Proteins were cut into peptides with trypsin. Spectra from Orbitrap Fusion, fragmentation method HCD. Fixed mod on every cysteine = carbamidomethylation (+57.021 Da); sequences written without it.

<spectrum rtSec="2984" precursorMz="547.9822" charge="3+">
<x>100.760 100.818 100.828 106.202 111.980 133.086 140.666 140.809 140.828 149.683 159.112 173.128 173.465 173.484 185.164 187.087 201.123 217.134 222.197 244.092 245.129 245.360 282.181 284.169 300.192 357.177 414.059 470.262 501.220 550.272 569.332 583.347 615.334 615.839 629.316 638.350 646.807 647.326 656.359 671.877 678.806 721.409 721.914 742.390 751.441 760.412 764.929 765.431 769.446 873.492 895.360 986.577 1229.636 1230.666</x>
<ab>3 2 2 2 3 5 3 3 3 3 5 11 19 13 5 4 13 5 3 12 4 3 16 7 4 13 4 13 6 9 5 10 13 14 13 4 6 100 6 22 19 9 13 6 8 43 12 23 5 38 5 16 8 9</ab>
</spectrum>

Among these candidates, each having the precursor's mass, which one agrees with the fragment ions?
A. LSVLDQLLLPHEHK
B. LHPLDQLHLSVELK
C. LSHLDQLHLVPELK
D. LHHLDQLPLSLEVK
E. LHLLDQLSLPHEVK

It's A: LSVLDQLLLPHEHK. Counting the matched b and y ions gives 14 for A, 1 for B, 3 for C, 1 for D and 1 for E.

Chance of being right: 99%
Fragment matches: 284.169 y2; 550.272 y4; 647.326 y5; 760.412 y6; 873.492 y7; 986.577 y8; 615.334 y10^2+; 671.877 y11^2+; 721.409 y12^2+; 764.929 y13^2+; 201.123 b2; 300.192 b3; 656.359 b6; 769.446 b7; 629.316 y5-H2O; 282.181 b3-H2O; 638.350 b6-H2O; 751.441 b7-H2O; 173.128 a2; 244.092 int DQ; 357.177 int LDQ; 470.262 int LDQL; 501.220 int PHEH; 615.839 y10^2+ 13C; 721.914 y12^2+ 13C